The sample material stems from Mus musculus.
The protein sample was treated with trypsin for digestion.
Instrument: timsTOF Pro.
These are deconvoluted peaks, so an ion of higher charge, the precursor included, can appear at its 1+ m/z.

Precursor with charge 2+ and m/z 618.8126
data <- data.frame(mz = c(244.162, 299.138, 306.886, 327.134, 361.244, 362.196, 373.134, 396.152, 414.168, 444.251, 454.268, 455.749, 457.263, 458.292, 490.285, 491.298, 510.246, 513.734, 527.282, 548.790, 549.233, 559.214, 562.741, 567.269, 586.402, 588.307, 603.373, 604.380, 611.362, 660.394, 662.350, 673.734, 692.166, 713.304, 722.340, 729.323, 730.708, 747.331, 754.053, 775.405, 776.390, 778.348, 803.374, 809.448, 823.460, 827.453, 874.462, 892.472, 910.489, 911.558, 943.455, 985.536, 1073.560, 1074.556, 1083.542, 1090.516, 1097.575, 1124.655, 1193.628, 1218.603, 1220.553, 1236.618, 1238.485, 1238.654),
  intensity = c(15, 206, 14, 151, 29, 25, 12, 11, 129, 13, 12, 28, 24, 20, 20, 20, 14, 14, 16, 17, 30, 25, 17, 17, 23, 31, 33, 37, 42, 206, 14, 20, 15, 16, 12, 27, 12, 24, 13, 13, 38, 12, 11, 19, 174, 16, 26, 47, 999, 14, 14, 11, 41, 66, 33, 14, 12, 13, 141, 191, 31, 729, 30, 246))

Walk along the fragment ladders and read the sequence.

Neutral precursor mass: 1235.611 Da, from m/z 618.8126 at charge 2+.

The y ladder begins at 19.018 (water plus a proton) and is read from the C-terminus:
y ion 361.244: +342.226 = an unresolved gap
y ion 490.285: +129.041 = E
y ion 603.373: +113.088 = L/I
y ion 660.394: +57.021 = G
y ion 823.460: +163.066 = Y
y ion 910.489: +87.029 = S
y ion 1073.560: +163.071 = Y
Intact peptide (MH+) less the final y ion: 163.06 = Y

The b series is read from the N-terminus and starts from a proton (1.007):
b2 327.134: +326.127 = maybe Y + Y
b3 414.168: +87.034 = S
b ion 747.331: +333.163 = a gap that may be F + W (this step gives no order)
b ion 1090.516: +343.185 = an unresolved gap
Taking water and the last b ion from MH+ leaves 128.09 = K

From b 1090.516, y 361.244 and the neutral mass: 214.13 = a gap that may be L/I + T (this step gives no order)

Result: YYSYGLE[214.13 Da]K, incomplete where a mass is shown. Mass does not tell L from I, so L stands for either.

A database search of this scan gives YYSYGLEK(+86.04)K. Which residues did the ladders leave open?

K(+86.04) accounts for the 214.13 gap (calc. 214.132).
Its calculated mass is 1235.607 Da, and the precursor gives 1235.611.

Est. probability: 85%
Labelled peaks: 299.138 -> a2, 327.134 -> b2, 361.244 -> y2, 396.152 -> b3-H2O, 414.168 -> b3, 455.749 -> y7^2, 490.285 -> y3, 559.214 -> b4-H2O, 603.373 -> y4, 660.394 -> y5, 729.323 -> b6-H2O, 747.331 -> b6, 823.460 -> y6, 892.472 -> y7-H2O, 910.489 -> y7, 1073.560 -> y8, 1090.516 -> b8, 1236.618 -> precursor